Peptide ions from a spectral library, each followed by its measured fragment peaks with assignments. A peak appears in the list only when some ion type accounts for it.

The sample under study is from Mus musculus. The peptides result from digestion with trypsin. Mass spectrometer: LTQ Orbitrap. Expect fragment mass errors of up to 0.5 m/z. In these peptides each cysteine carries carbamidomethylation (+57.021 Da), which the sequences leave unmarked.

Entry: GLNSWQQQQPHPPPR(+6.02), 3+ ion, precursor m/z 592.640
305.2,7 y5 2+
372.1,11 b4
417.9,18 y7 2+
481.8,33 y8 2+
535.9,94 b9 2+
540.2,12 b5-H2O
545.9,47 y9 2+
584.6,8 b10 2+
609.9,100 y10 2+
686.3,8 b6
702.7,90 y11 2+
746.5,88 y12 2+
803.4,55 y13 2+
942.7,7 b8
Certainty: almost certain, 99%

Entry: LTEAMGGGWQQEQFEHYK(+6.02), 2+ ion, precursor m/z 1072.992
582.4,13 y4
699.4,15 b8-H2O
729.4,31 y5
730.3,11 y5 13C
800.3,24 y13 2+
839.5,15 y6-H2O
840.4,16 y6-NH3
857.0,16 y14-H2O 2+
866.1,67 y14 2+
901.6,75 y15 2+
965.9,28 y16 2+
968.4,13 y7-H2O
986.4,34 y7
1016.5,16 y17 2+
1063.9,23 precursor-H2O 2+
1114.5,32 y8
1115.5,13 y8 13C
1225.6,36 y9-NH3
1226.7,11 y9-NH3 13C
1242.5,26 y9
1399.4,10 b13-NH3
1428.5,24 y10
1429.4,10 y10 13C
1485.7,38 y11
1486.6,23 y11 13C
1542.7,40 y12
1543.7,24 y12 13C
1582.8,12 y13-NH3
1599.9,100 y13
1600.8,43 y13 13C
1674.8,11 b15-H2O
1730.8,15 y14
1829.9,14 b16
Certainty: almost certain, 99%